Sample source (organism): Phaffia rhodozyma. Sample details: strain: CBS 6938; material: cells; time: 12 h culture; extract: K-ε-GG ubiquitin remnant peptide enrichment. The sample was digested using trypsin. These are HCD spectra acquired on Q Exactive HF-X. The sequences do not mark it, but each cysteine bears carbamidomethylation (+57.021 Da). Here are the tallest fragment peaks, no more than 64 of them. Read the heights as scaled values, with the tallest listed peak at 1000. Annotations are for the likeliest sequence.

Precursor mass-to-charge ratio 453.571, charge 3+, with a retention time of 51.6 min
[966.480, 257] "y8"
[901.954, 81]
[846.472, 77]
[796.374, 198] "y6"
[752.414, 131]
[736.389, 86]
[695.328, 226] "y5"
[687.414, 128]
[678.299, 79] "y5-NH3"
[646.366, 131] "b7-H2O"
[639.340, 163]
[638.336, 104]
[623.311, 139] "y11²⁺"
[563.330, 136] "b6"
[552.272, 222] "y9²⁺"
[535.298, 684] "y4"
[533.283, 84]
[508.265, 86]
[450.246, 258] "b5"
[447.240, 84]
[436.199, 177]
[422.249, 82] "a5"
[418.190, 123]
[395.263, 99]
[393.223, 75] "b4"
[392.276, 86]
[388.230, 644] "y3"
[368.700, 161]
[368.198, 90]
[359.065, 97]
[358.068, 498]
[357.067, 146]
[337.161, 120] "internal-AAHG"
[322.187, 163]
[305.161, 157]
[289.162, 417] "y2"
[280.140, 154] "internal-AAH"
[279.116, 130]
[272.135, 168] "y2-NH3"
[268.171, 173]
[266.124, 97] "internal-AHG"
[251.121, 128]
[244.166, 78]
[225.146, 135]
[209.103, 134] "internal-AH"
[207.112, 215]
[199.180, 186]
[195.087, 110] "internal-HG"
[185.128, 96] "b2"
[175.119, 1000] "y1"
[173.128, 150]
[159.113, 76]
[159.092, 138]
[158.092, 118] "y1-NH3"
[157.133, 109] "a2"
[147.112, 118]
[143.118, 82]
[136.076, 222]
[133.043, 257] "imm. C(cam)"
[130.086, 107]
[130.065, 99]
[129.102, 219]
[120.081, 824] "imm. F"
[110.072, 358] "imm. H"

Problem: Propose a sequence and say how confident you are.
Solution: IAAHGITCFVNR (99%)

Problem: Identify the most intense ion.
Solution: The identity of the m/z 175.119 peak is y1: the last residue (R), charge 1+.

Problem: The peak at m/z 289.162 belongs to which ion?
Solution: At m/z 289.162 the ion is y2, which denotes the last 2 residues (NR), charge 1+.